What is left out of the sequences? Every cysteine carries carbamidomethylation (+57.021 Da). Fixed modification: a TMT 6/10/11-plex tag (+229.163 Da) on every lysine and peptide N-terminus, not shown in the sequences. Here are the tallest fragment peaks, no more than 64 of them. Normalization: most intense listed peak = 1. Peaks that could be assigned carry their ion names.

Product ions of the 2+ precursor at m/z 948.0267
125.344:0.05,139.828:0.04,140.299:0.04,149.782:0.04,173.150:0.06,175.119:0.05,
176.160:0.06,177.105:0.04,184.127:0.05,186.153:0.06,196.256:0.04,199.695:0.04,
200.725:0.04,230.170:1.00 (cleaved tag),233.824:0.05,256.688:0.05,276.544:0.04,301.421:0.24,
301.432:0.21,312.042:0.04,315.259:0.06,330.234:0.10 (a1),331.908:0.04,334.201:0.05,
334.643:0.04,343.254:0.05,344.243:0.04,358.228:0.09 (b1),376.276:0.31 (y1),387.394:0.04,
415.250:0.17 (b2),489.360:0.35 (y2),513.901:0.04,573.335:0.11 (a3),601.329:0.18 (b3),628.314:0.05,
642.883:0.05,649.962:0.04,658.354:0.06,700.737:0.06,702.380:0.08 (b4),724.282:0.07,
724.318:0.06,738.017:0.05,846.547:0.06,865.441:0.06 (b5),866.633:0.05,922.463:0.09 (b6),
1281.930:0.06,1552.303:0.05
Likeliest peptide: QGWTYGIQQDLK
Certainty: firm, 99%
PTMs: only the fixed ones
Molecular formula: C81[13C]8H137N19[15N]2O24
Calculated mass: 1894.0354 Da
Share of listed intensity explained: 52%
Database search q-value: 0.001
Neutral mass: 1894.039 Da

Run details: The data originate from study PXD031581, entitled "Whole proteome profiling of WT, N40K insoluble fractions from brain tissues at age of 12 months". The specimen is from Mus musculus. The sample: run type: fraction series; material: hippocampus; time: 12 months of age; extract: RIPA-insoluble fraction (8 M urea, 2% SDS); tmt mix: wild type and N40K transgenic; fraction: 15. Proteolysis: trypsin. These are HCD spectra acquired on Q Exactive HF.